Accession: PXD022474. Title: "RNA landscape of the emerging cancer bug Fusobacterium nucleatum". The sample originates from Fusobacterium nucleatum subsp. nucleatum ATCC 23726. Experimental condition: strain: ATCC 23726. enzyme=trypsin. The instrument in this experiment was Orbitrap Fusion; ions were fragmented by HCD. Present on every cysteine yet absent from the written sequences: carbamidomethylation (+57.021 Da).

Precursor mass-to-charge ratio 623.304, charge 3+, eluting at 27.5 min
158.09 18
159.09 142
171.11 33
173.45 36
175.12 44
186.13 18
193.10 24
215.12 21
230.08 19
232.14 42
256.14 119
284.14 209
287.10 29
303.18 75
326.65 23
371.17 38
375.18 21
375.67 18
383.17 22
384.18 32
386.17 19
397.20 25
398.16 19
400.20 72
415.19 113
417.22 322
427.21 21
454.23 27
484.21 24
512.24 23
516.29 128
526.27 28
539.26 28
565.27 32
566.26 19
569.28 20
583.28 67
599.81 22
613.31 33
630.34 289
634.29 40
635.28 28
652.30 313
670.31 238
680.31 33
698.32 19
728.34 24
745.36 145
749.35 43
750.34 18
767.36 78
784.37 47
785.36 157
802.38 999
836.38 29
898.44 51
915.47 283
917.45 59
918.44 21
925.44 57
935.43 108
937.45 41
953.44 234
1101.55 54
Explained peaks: 158.09 -> y1-NH3, 159.09 -> imm W, 171.11 -> b1, 175.12 -> y1, 215.12 -> y2-NH3, 230.08 -> internal DN, 232.14 -> y2, 284.14 -> internal PW, 287.10 -> internal GDN, 303.18 -> y3, 326.65 -> b6-H2O(2+), 375.18 -> b7-H2O(2+), 375.67 -> b7-NH3(2+), 384.18 -> b7(2+), 386.17 -> internal GDNV, 400.20 -> y4-NH3, 415.19 -> b3, 417.22 -> y4, 512.24 -> b4, 516.29 -> y5, 539.26 -> internal PASPW, 565.27 -> b5-H2O, 569.28 -> internal PWLGD, 583.28 -> b5, 599.81 -> y11(2+), 613.31 -> y6-NH3, 630.34 -> y6, 652.30 -> b6-H2O, 670.31 -> b6, 728.34 -> y7-NH3, 745.36 -> y7, 749.35 -> b7-H2O, 750.34 -> b7-NH3, 767.36 -> b7, 784.37 -> y8-H2O, 785.36 -> y8-NH3, 802.38 -> y8, 898.44 -> y9-NH3, 915.47 -> y9, 925.44 -> a8, 935.43 -> b8-H2O, 953.44 -> b8, 1101.55 -> y10
Candidates, best first:
#1 (+42.01)-KEDPASPWLGDNVNAGR (prob. 90%)
Cleavages seen: 15 of 16
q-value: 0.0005
Taxon: Fusobacterium nucleatum
Observed mass: 1866.890 Da
Residues whose order the peaks leave open: E2-D3